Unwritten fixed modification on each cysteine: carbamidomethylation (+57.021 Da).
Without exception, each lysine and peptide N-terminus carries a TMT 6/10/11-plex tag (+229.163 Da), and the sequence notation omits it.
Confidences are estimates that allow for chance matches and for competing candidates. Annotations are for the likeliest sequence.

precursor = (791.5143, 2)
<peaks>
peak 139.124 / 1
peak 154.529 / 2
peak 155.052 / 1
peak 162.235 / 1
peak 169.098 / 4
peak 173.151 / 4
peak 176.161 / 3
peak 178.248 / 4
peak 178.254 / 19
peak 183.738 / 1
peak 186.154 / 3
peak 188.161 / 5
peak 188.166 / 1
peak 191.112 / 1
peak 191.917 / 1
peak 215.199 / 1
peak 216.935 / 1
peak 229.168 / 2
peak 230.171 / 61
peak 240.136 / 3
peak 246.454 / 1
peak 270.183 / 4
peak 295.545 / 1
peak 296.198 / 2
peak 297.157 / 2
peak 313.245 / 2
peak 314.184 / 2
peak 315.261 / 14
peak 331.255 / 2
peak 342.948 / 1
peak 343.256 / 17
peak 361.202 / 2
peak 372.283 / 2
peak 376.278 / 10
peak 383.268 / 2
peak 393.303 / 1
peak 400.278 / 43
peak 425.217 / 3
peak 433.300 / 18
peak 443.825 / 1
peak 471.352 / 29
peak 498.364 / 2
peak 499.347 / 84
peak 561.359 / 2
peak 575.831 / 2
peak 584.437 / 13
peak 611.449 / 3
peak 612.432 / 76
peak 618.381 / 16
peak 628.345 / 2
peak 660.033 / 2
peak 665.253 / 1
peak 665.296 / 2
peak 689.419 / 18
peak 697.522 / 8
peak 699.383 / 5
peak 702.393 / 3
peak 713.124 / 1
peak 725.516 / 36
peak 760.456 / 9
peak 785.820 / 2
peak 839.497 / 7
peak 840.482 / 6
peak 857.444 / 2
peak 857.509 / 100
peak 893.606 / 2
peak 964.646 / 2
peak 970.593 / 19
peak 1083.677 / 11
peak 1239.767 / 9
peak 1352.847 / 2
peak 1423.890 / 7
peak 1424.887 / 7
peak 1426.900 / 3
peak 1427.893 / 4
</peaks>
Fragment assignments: y1 +K (376.278), y2 +G (433.300), y3 +Q (561.359), y4 +G (618.381), y5 +A (689.419), y6 +A (760.456), y7 +P (857.509), y8 +I (970.593), y9 +I (1083.677), y11 +GV (1239.767), b1 +L (343.256), b2 +G (400.278), b3 +V (499.347), b4 +I (612.432), b5 +I (725.516), b7 +PA (893.606), b8 +A (964.646), y7-NH3 (840.482), a1 (315.261), a2 (372.283), a3 (471.352), a4 (584.437), a5 (697.522), int PA (169.098), int PAA (240.136), int GVI (270.183), int PAAG (297.157), int GVII (383.268), int PAAGQ (425.217), cleaved tag (230.171)
Suggested sequence: LGVIIPAAGQGK (99%)
Elemental formula: C67[13C]8H130N16[15N]2O18; Theoretical neutral mass: 1581.0020 Da; Explained intensity: 83%; Cleavages seen: 11 of 11; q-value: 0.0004; Protein: 2-C-methyl-D-erythritol 4-phosphate cytidylyltransferase (ispD, B8G1T8); Protein positions: 4-15; Protein's organism: Desulfitobacterium hafniense; Residues the ladder does not order: none

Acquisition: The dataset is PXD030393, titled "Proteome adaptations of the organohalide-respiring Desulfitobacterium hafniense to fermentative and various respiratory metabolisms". Sample source (organism): Desulfitobacterium hafniense DCB-2. Cleaved with trypsin. Setup: Orbitrap Fusion Lumos, HCD.